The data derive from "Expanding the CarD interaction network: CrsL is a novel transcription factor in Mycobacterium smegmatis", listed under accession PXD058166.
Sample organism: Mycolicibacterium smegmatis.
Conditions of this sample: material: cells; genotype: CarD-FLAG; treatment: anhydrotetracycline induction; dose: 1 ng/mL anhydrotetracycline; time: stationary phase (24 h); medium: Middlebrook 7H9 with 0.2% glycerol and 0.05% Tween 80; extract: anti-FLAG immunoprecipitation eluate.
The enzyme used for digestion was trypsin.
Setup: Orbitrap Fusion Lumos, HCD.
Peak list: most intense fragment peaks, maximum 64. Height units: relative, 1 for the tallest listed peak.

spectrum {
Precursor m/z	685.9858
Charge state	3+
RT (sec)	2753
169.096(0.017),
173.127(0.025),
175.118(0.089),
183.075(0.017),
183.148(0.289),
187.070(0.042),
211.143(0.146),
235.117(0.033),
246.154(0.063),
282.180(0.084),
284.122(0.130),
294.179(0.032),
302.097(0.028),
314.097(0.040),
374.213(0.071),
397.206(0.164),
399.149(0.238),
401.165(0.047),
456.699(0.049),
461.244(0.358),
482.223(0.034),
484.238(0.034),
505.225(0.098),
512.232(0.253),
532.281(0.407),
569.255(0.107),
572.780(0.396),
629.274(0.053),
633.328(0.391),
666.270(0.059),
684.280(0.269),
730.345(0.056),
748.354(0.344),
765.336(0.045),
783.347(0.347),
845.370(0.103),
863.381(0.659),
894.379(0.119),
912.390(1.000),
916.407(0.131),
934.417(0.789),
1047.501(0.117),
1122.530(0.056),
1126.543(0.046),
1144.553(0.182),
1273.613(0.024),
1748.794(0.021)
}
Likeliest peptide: DPADLGDVEPLADDTASQAR
How sure: 99%
PTMs: none; Formula: C84H134N24O36; Calculated monoisotopic mass: 2054.9393 Da; Share of listed intensity explained: 95%; Backbone bonds with an ion: 17 of 19; Precursor neutral mass: 2054.936 Da; Peptide ends: one end was not made by the enzyme; Residues whose order the peaks leave open: D1-A3
Peak annotations: internal-PA at 169.096; y1 at 175.118; internal-PL-28 at 183.148; internal-AD at 187.070; internal-PL at 211.143; y2 at 246.154; internal-PLA at 282.180; b3 at 284.122; internal-ADD at 302.097; y3 at 374.213; internal-PADL at 397.206; b4 at 399.149; internal-DLGD at 401.165; y4 at 461.244; a5 at 484.238; b5 at 512.232; y5 at 532.281; b6 at 569.255; y11^2 at 572.780; y6 at 633.328; b7-18 at 666.270; b7 at 684.280; y7-18 at 730.345; y7 at 748.354; b8-18 at 765.336; b8 at 783.347; y8-18 at 845.370; y8 at 863.381; b9-18 at 894.379; b9 at 912.390; y9-18 at 916.407; y9 at 934.417; y10 at 1047.501; b11 at 1122.530; y11-18 at 1126.543; y11 at 1144.553